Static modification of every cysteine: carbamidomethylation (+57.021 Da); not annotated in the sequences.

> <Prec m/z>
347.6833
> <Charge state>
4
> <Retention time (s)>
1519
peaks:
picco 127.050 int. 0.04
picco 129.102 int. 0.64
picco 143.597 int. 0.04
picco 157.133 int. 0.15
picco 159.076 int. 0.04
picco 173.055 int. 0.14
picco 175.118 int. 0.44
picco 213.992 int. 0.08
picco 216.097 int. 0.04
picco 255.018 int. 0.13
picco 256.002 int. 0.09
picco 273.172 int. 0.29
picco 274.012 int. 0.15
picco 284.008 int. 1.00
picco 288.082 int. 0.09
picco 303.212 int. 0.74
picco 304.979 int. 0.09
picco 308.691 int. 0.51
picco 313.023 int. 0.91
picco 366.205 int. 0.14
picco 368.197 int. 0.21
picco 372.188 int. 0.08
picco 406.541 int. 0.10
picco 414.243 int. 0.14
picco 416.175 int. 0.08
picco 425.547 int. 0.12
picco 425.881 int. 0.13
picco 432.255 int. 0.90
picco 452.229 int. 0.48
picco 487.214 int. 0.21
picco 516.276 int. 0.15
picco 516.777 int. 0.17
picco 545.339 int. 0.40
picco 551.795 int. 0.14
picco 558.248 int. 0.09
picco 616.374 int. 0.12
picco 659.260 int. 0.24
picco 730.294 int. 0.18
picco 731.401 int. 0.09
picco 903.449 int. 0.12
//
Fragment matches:
143.597: y2-17(2+)
173.055: int. GN(deam)
175.118: y1
273.172: y4(2+)
288.082: int. GDD
303.212: y2
308.691: y5(2+)
366.205: y6(2+)
368.197: y10(3+)
372.188: int. GN(deam)AK
406.541: y11(3+)
414.243: y3-18
416.175: int. KGDD
425.547: y12(3+)
425.881: y12(3+) iso1
432.255: y3
452.229: y8(2+)
516.276: y9(2+)
516.777: y9(2+) iso1
545.339: y4
551.795: y10(2+)
616.374: y5
731.401: y6
903.449: y8
Peptide call: IGN(deam)AKGDDALEKR
ID confidence: secure
Mods: deamidation on N3; Elemental formula: C57H98N18O22; Calculated mass: 1386.7103 Da; Error: -4.5 ppm; Intensity explained: 59%; From protein: Phosphoserine aminotransferase (PSAT1, Q9Y617); Position in protein: 307-319; Measured neutral mass: 1386.704 Da; Order not fixed by the main ion series: G6-D7

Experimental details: The origin of the sample is Homo sapiens. The protease used was trypsin. The peptide ions were fragmented by HCD.